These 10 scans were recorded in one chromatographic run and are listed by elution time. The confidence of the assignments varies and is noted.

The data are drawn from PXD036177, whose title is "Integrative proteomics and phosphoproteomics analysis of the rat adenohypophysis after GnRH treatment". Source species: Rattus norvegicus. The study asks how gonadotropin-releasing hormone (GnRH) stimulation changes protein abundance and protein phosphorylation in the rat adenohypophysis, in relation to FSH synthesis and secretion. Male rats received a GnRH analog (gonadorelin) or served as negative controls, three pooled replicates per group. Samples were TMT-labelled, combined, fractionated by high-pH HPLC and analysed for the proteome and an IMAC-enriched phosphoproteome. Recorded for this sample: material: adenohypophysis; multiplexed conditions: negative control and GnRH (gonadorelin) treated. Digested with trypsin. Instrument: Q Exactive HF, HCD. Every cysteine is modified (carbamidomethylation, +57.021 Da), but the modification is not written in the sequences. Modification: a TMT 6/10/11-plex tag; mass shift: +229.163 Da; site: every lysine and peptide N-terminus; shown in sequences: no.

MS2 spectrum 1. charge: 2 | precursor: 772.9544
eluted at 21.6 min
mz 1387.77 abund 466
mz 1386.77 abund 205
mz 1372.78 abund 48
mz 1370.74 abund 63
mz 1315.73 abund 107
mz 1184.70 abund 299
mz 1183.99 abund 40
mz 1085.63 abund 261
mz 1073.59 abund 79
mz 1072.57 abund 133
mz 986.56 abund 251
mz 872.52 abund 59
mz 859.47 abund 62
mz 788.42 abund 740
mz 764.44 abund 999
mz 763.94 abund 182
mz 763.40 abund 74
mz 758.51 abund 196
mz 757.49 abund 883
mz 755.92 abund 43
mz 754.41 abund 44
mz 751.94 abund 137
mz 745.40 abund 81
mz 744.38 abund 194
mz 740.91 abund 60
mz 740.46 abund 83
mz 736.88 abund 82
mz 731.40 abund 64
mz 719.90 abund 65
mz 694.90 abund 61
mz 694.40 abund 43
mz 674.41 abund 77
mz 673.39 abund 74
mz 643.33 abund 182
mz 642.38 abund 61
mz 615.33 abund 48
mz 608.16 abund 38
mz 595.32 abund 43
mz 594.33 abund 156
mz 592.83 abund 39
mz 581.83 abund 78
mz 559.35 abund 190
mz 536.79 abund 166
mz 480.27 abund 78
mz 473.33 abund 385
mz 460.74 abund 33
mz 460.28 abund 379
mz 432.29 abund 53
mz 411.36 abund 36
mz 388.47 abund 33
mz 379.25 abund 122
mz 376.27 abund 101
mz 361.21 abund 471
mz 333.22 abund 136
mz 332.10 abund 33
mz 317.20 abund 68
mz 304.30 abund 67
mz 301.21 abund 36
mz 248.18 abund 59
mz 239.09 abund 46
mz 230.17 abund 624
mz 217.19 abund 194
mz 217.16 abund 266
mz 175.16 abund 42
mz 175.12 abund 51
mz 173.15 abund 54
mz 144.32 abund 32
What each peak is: 376.27 [y1 +K], 473.33 [y2 +P], 757.49 [y5 +AGR], 379.25 [y5 2+], 872.52 [y6 +D], 986.56 [y7 +N], 1085.63 [y8 +V], 1184.70 [y9 +V], 361.21 [b1 +M], 460.28 [b2 +V], 559.35 [b3 +V], 673.39 [b4 +N], 788.42 [b5 +D], 1072.57 [b8 +AGR], 536.79 [b8 2+], 740.46 [y5-NH3], 333.22 [a1], 763.94 [prec-H2O 2+], 764.44 [prec-NH3 2+], 230.17 [tag ion]
Assignment: MVVNDAGRPK, 0.99
Calculated mass: 1543.8910 Da; Observed mass: 1543.894 Da; Order not fixed by the main ion series: A6-R8

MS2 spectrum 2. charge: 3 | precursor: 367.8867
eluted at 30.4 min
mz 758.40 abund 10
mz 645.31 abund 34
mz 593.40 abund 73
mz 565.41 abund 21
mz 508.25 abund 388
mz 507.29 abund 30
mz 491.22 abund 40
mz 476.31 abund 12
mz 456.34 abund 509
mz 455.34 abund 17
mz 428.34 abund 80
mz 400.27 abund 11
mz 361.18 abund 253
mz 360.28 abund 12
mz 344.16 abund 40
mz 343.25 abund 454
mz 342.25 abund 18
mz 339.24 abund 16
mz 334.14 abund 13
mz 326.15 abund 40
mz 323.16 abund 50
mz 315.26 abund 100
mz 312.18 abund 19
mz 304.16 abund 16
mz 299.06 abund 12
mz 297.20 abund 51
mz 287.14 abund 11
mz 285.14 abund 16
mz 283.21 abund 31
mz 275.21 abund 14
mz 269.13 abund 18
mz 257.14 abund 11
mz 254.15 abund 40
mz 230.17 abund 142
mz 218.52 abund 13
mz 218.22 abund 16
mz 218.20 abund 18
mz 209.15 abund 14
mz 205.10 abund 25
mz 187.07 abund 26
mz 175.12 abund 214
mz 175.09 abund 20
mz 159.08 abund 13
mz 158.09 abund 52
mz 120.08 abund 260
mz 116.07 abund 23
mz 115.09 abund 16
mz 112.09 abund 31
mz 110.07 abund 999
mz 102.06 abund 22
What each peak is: 175.12 [y1 +R], 304.16 [y2 +E], 361.18 [y3 +G], 508.25 [y4 +F], 645.31 [y5 +H], 323.16 [y5 2+], 758.40 [y6 +I], 343.25 [b1 +L], 456.34 [b2 +I], 593.40 [b3 +H], 297.20 [b3 2+], 158.09 [y1-NH3], 287.14 [y2-NH3], 344.16 [y3-NH3], 491.22 [y4-NH3], 315.26 [a1], 428.34 [a2], 565.41 [a3], 159.08 [int GE-CO], 187.07 [int GE], 205.10 [int FG], 257.14 [int HF-CO], 285.14 [int HF], 334.14 [int FGE], 102.06 [immonium E], 110.07 [immonium H], 112.09 [immonium R-NH3], 120.08 [immonium F], 230.17 [tag ion]
Assignment: LIHFGER isolated at M+1, 0.99
Calculated mass: 1099.6341 Da; Observed mass: 1100.638 Da (M+1 peak); Order not fixed by the main ion series: none

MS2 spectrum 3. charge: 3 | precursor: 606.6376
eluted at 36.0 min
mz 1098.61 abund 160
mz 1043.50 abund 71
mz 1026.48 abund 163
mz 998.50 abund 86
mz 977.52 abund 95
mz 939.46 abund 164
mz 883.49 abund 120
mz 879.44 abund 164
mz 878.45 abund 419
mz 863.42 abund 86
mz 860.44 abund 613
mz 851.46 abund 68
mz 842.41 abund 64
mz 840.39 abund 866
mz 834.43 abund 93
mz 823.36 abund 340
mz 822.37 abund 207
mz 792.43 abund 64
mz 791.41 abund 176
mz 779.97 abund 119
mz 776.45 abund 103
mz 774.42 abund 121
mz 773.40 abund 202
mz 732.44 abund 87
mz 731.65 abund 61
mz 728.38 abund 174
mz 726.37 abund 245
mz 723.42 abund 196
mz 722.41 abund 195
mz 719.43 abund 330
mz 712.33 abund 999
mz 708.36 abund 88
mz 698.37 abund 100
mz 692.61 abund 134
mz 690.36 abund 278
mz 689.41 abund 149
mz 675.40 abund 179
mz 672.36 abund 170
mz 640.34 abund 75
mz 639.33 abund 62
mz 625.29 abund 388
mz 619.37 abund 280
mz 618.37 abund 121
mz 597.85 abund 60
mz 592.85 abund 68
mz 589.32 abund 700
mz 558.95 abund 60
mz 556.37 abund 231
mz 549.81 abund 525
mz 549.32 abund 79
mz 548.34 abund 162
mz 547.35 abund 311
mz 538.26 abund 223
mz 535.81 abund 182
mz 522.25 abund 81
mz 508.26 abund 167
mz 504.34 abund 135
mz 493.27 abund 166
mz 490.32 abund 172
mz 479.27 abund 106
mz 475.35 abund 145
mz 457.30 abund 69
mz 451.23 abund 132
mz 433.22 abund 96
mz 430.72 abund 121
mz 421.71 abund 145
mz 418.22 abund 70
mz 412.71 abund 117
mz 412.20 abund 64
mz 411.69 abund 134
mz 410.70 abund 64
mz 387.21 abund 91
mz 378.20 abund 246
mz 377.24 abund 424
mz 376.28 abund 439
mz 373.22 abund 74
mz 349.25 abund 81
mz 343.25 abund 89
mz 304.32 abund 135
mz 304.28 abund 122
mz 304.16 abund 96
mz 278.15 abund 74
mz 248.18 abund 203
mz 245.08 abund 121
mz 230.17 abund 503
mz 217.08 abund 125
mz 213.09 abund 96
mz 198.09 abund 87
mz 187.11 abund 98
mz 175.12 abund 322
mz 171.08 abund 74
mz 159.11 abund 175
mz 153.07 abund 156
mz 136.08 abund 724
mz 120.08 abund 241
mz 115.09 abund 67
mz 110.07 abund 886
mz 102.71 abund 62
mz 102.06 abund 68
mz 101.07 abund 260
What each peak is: 175.12 [y1 +R], 304.16 [y2 +E], 451.23 [y3 +F], 538.26 [y4 +S], 625.29 [y5 +S], 712.33 [y6 +S], 840.39 [y7 +Q], 939.46 [y8 +V], 1026.48 [y9 +S], 377.24 [b1 +F], 589.32 [b3 +PD], 690.36 [b4 +T], 791.41 [b5 +T], 878.45 [b6 +S], 977.52 [b7 +V], 433.22 [y3-H2O], 822.37 [y7-H2O], 823.36 [y7-NH3], 411.69 [y7-H2O 2+], 672.36 [b4-H2O], 773.40 [b5-H2O], 860.44 [b6-H2O], 349.25 [a1], 101.07 [immonium Q], 102.06 [immonium E], 120.08 [immonium F], 230.17 [tag ion]
Assignment: FPDTTSVQSSSFER isolated at M+1, 0.99
Calculated mass: 1815.8842 Da; Observed mass: 1816.891 Da (M+1 peak); Order not fixed by the main ion series: P2-D3

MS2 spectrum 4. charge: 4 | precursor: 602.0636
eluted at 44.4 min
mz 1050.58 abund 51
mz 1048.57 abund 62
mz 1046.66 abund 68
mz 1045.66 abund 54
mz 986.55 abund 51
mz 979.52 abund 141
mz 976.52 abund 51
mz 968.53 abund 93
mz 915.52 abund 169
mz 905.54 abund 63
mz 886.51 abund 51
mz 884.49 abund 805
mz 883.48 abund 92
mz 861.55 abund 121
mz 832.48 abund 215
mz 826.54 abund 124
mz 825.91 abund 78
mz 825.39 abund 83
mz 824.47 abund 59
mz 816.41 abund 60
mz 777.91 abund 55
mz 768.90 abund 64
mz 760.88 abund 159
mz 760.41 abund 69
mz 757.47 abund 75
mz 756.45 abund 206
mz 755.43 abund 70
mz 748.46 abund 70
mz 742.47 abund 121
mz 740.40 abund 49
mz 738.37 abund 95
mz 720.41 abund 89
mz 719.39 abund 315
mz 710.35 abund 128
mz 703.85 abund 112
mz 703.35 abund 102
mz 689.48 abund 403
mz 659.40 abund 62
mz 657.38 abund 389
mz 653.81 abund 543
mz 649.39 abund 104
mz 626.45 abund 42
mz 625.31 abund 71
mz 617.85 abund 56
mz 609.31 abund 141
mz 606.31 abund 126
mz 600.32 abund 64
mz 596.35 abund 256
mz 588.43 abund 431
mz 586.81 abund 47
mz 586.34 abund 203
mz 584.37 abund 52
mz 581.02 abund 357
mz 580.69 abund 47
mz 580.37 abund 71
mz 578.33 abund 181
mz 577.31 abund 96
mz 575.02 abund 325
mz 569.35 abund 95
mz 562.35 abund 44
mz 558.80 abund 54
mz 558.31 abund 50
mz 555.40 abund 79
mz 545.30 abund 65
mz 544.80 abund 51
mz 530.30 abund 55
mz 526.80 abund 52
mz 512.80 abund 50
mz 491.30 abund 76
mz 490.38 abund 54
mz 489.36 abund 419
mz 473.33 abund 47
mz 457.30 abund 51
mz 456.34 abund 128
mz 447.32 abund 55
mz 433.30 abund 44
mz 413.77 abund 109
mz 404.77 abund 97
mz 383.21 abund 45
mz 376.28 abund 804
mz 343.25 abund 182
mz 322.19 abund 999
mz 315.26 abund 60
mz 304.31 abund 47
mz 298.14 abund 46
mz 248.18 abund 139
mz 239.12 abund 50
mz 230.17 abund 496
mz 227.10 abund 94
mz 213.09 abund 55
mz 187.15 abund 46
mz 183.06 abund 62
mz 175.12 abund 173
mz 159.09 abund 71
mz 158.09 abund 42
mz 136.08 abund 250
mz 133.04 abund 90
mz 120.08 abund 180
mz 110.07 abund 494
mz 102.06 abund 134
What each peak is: nothing assigned
Assignment: not identified
Observed mass: 2404.225 Da

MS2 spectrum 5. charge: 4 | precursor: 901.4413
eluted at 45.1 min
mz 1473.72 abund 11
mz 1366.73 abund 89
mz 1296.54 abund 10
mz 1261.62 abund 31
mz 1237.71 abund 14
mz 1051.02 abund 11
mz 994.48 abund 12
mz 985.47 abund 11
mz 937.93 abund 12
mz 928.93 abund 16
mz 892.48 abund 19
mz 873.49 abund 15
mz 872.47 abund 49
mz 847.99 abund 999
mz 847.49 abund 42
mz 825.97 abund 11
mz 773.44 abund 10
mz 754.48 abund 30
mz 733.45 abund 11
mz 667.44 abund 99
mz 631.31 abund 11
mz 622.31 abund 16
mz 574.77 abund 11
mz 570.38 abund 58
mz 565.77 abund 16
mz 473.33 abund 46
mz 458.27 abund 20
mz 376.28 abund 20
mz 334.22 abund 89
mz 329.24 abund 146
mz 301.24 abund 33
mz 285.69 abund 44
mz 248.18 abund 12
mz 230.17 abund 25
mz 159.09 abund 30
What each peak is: 376.28 [y1 +K], 473.33 [y2 +P], 570.38 [y3 +P], 285.69 [y3 2+], 667.44 [y4 +P], 334.22 [y4 2+], 329.24 [b1 +V], 574.77 [b8 2+], 1261.62 [b9 +L], 631.31 [b9 2+], 937.93 [b15 2+], 994.48 [b16 2+ +I], 1051.02 [b17 2+ +L], 565.77 [b8-H2O 2+], 622.31 [b9-H2O 2+], 928.93 [b15-H2O 2+], 985.47 [b16-H2O 2+], 301.24 [a1], 159.09 [immonium W], 230.17 [tag ion]
Assignment: VQCHSGYSLPN[+0.9840]GQDTILCTENGWSPPPK isolated at M+1, 0.85
Calculated mass: 3600.7383 Da; Observed mass: 3601.736 Da (M+1 peak); Order not fixed by the main ion series: Q2-S8, P10-T15, C18-S24

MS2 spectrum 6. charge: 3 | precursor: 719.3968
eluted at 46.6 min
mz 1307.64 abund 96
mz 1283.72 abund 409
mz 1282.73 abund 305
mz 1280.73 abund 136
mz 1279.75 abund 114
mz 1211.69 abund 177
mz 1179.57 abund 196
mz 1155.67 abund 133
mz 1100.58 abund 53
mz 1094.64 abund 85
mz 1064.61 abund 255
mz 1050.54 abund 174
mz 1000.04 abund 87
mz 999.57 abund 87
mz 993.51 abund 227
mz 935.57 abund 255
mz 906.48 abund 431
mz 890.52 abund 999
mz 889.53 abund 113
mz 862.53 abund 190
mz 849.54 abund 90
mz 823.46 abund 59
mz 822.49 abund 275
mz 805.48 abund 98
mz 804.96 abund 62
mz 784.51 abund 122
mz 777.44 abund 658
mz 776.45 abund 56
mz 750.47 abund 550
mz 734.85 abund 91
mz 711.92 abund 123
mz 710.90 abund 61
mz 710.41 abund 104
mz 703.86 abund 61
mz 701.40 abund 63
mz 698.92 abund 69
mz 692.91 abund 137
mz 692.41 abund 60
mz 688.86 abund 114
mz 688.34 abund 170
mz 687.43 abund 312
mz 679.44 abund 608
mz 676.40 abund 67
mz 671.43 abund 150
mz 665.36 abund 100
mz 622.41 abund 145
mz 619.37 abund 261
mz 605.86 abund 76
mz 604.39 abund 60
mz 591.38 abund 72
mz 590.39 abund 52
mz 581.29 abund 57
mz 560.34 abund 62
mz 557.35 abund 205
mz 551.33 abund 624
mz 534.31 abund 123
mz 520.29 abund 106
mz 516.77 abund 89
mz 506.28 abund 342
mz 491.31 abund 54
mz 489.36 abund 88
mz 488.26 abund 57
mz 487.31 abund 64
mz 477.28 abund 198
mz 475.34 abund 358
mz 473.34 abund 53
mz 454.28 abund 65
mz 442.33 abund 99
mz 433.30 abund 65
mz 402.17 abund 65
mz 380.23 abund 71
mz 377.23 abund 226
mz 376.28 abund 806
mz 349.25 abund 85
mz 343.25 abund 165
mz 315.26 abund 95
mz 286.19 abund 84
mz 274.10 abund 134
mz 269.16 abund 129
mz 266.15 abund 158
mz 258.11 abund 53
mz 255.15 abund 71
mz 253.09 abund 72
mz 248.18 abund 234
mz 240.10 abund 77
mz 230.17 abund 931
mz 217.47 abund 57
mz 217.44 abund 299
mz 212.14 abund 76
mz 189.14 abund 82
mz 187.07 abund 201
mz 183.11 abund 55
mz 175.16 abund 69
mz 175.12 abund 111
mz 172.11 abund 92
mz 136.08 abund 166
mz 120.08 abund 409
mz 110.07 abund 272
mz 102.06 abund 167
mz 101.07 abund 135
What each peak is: 376.28 [y1 +K], 475.34 [y2 +V], 622.41 [y3 +F], 679.44 [y4 +G], 750.47 [y5 +A], 849.54 [y6 +V], 343.25 [b1 +L], 442.33 [b2 +V], 557.35 [b3 +D], 777.44 [b5 +YG], 906.48 [b6 +E], 993.51 [b7 +S], 1050.54 [b8 +G], 1179.57 [b9 +E], 1307.64 [b10 +Q], 315.26 [a1], 274.10 [int GES], 402.17 [int SGEQ], 101.07 [immonium Q], 102.06 [immonium E], 120.08 [immonium F], 136.08 [immonium Y], 230.17 [tag ion]
Assignment: LVDYGESGEQVAGFVK, 0.99
Calculated mass: 2155.1567 Da; Observed mass: 2155.169 Da; Order not fixed by the main ion series: Y4-G5

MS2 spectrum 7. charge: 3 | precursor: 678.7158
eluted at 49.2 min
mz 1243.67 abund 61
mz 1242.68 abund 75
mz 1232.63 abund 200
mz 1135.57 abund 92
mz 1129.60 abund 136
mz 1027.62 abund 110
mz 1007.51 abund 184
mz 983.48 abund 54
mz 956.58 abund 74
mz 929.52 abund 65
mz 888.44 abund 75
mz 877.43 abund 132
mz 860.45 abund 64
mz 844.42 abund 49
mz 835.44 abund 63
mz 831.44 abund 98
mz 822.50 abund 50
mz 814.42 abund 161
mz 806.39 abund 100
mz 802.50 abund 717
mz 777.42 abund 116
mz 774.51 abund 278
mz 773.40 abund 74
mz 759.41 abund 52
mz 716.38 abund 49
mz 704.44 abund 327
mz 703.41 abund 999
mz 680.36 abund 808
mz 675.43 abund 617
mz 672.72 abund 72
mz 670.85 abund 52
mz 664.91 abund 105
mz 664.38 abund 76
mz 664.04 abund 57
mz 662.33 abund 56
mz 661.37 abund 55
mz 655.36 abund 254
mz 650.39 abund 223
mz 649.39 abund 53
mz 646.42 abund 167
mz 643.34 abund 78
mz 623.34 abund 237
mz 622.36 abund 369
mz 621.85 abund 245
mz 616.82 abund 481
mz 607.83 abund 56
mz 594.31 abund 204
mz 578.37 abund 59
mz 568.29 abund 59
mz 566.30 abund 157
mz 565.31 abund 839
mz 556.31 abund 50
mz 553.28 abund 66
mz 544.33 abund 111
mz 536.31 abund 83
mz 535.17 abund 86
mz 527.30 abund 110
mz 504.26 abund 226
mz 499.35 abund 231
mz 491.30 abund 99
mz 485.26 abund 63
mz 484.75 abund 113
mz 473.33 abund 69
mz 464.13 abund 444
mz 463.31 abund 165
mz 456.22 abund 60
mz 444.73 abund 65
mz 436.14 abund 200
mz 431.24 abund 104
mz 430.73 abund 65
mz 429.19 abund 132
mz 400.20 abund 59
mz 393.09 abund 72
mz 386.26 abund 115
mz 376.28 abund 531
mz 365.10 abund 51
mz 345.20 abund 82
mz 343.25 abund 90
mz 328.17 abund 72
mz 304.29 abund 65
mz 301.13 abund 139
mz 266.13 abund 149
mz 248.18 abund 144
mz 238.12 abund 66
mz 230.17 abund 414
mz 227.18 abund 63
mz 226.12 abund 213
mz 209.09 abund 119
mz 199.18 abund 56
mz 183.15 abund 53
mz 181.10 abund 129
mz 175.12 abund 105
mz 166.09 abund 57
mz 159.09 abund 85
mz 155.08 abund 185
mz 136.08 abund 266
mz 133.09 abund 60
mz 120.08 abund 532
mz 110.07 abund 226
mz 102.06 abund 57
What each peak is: 376.28 [y1 +K], 463.31 [y2 +S], 623.34 [y3 +C], 680.36 [y4 +G], 777.42 [y5 +P], 860.45 [y6 +T[-18.0106]], 430.73 [y6 2+], 1007.51 [y7 +F], 504.26 [y7 2+], 1135.57 [y9 +GA], 568.29 [y9 2+], 1232.63 [y10 +P], 616.82 [y10 2+], 386.26 [b2 +GV], 499.35 [b3 +L], 646.42 [b4 +F], 802.50 [b6 +GV], 956.58 [b8 +PG], 1027.62 [b9 +A], 759.41 [y5-H2O], 774.51 [a6], 672.72 [prec-H2O 3+], 226.12 [int PGA], 238.12 [int T[-18.0106]PG], 328.17 [int FT[-18.0106]P], 456.22 [int PGAFT[-18.0106]], 553.28 [int PGAFT[-18.0106]P], 120.08 [immonium F], 230.17 [tag ion]
Assignment: GVLFGVPGAFT[-18.0106]PGCSK, 0.90
Calculated mass: 2033.1174 Da; Observed mass: 2033.126 Da; Order not fixed by the main ion series: G1-V2, G5-V6

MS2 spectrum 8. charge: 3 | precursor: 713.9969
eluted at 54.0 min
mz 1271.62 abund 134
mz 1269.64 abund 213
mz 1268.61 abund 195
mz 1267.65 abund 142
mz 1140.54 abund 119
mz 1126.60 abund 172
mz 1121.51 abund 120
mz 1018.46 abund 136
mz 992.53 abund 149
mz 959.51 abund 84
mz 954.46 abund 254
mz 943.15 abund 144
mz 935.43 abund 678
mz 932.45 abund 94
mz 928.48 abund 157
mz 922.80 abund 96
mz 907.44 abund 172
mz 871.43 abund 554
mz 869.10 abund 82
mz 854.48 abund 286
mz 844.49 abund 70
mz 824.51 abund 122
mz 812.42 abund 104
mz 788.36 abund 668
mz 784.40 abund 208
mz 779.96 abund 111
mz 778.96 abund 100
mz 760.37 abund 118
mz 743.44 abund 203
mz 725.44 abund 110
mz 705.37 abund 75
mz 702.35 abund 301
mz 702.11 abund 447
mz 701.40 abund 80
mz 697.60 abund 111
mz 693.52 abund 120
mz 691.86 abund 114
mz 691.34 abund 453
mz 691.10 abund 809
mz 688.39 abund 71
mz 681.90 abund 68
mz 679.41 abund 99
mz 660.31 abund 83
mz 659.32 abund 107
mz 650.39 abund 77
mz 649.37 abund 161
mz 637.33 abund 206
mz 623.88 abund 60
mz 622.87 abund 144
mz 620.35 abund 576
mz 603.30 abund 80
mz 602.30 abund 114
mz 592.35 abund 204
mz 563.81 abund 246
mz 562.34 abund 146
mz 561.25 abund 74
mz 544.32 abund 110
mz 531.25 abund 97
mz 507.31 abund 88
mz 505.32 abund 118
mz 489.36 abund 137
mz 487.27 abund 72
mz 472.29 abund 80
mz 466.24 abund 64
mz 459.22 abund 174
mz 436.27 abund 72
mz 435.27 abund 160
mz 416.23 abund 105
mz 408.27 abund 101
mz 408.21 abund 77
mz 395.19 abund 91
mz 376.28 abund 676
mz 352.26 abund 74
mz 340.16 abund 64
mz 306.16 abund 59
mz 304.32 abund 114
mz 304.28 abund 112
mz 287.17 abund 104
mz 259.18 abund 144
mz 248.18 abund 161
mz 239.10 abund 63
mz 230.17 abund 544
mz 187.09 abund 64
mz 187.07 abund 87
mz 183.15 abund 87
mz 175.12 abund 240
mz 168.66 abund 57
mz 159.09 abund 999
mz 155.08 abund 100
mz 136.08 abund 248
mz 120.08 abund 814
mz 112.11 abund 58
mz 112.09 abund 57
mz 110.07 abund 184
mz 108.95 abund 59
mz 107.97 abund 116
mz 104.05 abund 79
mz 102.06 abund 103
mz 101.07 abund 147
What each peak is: 175.12 [y1 +R], 435.27 [y3 +FL], 637.33 [y5 +SD], 784.40 [y6 +F], 871.43 [y7 +S], 1018.46 [y8 +M[+15.9949]], 487.27 [b2 +QE], 602.30 [b3 +D], 659.32 [b4 +G], 788.36 [b5 +E], 935.43 [b6 +F], 1121.51 [b7 +W], 954.46 [y8-CH4SO], 760.37 [a5], 907.44 [a6], 101.07 [immonium Q], 102.06 [immonium E], 104.05 [immonium M], 112.09 [immonium R-NH3], 120.08 [immonium F], 159.09 [immonium W], 230.17 [tag ion]
Assignment: QEDGEFWM[+15.9949]SFSDFLR isolated at M+1, 0.99
Calculated mass: 2137.9618 Da; Observed mass: 2138.969 Da (M+1 peak); Order not fixed by the main ion series: Q1-E2, S11-D12, F13-L14

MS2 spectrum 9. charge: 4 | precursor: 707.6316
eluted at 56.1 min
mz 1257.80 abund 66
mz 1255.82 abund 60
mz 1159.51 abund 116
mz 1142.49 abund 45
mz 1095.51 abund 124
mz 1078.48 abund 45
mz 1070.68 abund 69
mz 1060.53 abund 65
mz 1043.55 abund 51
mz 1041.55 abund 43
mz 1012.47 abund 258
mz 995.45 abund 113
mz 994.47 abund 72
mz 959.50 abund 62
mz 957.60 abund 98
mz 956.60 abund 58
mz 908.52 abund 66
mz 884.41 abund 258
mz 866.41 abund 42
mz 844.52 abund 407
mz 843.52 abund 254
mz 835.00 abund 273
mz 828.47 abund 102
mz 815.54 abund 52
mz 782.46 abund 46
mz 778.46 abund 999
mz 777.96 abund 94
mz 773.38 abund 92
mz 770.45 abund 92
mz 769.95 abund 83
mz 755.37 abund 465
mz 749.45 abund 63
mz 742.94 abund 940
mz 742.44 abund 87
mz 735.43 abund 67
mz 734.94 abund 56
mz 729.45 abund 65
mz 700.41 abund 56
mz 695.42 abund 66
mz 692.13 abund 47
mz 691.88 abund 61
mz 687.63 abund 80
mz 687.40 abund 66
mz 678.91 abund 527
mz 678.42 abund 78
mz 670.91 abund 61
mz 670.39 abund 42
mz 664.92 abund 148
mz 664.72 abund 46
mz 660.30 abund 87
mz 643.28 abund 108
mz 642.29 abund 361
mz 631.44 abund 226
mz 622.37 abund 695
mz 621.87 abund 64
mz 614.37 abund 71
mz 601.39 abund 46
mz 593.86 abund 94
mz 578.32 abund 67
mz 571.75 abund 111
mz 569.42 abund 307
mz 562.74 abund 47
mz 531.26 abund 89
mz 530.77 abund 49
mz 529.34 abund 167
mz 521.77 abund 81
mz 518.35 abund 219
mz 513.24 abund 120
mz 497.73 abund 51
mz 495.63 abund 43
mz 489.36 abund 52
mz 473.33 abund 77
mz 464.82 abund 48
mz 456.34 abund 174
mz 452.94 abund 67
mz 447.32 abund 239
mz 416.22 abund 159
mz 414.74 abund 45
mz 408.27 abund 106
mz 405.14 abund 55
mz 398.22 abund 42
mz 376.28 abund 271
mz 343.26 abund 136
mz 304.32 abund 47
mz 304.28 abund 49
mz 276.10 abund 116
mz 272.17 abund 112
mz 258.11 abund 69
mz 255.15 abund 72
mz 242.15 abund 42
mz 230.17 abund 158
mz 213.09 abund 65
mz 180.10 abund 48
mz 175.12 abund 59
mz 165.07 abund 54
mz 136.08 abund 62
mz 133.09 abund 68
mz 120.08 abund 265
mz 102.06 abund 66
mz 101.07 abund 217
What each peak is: nothing assigned
Assignment: none found
Observed mass: 2826.497 Da

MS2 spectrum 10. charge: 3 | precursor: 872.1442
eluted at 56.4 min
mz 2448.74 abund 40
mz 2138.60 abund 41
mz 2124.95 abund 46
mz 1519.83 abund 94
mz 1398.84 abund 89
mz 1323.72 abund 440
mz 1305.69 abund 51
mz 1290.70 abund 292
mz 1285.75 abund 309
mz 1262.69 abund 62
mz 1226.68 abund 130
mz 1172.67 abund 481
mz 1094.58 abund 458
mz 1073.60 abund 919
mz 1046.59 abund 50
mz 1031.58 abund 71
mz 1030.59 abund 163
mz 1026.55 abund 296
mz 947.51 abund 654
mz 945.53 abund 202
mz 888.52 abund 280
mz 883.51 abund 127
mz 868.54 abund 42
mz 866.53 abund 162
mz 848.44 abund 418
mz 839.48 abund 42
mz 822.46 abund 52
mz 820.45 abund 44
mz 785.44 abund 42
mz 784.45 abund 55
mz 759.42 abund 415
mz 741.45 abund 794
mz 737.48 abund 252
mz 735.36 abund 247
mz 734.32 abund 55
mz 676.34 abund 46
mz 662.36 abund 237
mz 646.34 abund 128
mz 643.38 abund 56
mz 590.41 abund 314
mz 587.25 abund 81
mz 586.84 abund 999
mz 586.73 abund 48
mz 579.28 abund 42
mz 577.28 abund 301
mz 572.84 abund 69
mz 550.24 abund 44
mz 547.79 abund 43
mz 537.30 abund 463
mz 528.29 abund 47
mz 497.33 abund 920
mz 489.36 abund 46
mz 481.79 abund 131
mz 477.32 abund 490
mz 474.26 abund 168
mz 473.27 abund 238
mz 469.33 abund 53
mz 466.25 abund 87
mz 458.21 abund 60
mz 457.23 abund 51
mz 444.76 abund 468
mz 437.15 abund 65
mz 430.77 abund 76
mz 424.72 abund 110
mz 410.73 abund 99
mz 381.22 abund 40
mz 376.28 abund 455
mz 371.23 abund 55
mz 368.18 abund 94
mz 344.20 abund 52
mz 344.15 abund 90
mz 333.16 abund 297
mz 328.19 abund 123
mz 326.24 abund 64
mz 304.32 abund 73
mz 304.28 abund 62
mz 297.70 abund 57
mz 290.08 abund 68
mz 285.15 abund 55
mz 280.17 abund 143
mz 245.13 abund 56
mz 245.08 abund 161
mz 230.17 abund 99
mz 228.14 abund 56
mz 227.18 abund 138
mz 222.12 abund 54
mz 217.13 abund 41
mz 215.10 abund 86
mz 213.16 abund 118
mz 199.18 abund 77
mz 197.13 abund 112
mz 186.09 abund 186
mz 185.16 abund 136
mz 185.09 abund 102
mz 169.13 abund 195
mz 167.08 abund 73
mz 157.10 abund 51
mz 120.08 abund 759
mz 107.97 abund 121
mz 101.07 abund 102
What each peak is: 376.28 [y1 +K], 477.32 [y2 +T], 590.41 [y3 +L], 737.48 [y4 +F], 866.53 [y5 +E], 1026.55 [y6 +C], 1226.68 [y8 +SI], 1323.72 [y9 +P], 662.36 [y9 2+], 1519.83 [y11 +PV], 735.36 [b4], 848.44 [b5 +I], 947.51 [b6 +V], 1094.58 [b7 +F], 1290.70 [b9 +PV], 883.51 [b6-CH4SO], 820.45 [a5], 344.20 [int VFP], 381.22 [int PVPS], 437.15 [int CEF], 458.21 [int PSIC], 550.24 [int ICEF], 734.32 [int PSICEF], 101.07 [immonium Q], 120.08 [immonium F], 230.17 [tag ion]
Assignment: TM[+15.9949]EQIVFPVPSICEFLTK isolated at M+1, 0.99
Calculated mass: 2612.4000 Da; Observed mass: 2613.411 Da (M+1 peak); Order not fixed by the main ion series: T1-Q4, P8-V9, S11-I12